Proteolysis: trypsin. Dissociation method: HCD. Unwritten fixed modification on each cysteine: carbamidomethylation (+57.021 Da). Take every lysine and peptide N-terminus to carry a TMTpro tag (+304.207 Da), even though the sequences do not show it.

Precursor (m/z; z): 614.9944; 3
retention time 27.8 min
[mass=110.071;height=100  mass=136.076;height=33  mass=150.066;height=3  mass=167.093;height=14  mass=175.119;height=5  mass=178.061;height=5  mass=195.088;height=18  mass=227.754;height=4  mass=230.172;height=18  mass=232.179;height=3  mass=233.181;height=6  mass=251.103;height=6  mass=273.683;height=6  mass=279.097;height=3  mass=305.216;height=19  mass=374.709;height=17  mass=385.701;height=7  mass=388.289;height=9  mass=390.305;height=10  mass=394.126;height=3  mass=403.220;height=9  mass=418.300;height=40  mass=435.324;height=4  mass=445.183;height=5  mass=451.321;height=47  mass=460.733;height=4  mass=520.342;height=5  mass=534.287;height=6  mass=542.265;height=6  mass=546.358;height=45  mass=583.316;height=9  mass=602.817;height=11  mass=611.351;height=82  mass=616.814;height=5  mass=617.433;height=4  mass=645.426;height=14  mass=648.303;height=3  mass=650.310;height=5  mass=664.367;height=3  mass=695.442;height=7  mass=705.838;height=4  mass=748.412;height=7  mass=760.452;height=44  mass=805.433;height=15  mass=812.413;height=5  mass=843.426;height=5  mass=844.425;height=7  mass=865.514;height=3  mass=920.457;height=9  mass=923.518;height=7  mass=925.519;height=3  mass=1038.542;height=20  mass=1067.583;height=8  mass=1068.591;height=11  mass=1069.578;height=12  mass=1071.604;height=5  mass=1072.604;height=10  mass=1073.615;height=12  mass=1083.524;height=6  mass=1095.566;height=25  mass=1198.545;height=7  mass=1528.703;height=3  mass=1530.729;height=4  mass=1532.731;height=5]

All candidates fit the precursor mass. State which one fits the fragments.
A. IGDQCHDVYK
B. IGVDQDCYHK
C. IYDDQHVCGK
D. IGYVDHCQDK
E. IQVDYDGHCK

Choose E, IQVDYDGHCK. How many b and y ions does each candidate match? 2 for A, 2 for B, 2 for C, 2 for D and 19 for E.

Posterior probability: 0.99
Fragment assignments: 110.071 is Imm-H, 611.351 is y2, 451.321 is y1, 546.358 is b2, 760.452 is b4, 418.300 is b1, 136.076 is Imm-Y, 1095.566 is b7, 1038.542 is b6, 305.216 is tag ion, 195.088 is internal GH, 374.709 is y3^2+, 805.433 is y4, 645.426 is b3, 167.093 is internal GH-28, 390.305 is a1, 403.220 is y4^2+, 920.457 is y5, 923.518 is b5, 748.412 is y3, 1198.545 is y7, 1083.524 is y6, 542.265 is y6^2+, 251.103 is internal DY-28, 616.814 is b8^2+, 617.433 is a3, 460.733 is y5^2+, 279.097 is internal DY, 394.126 is internal DYD